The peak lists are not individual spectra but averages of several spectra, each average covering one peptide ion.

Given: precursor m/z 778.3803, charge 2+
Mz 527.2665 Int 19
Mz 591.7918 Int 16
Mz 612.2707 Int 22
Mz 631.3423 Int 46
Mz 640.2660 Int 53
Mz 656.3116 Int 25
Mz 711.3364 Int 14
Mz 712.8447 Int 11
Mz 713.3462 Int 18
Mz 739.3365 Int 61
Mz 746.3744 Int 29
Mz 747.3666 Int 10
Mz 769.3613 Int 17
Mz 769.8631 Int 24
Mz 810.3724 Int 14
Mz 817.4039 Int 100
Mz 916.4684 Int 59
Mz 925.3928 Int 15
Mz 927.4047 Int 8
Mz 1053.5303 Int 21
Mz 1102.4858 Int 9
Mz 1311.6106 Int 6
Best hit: MLEEHVADGTLNAR
Match confidence: secure
Formula: C64H106N20O23S
Monoisotopic mass: 1554.7460 Da
Explained intensity: 97%
Backbone bonds with an ion: 8 of 13
Stretches of unproven order: G9-R14
Interpreted peaks:
817.40,y8
739.34,b6
916.47,y9
640.27,b5
631.34,y6
746.37,y7
656.31,y12^2
769.86,parent-17^2
612.27,a5
1053.53,y10
527.27,y10^2
713.35,y13^2 iso1
769.36,parent-18^2
591.79,y11^2
925.39,b8
711.34,a6
810.37,b7
712.84,y13^2
747.37,y7 iso1
1311.61,y12

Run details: Sample origin: Zea mays. Spectra were acquired by CID fragmentation.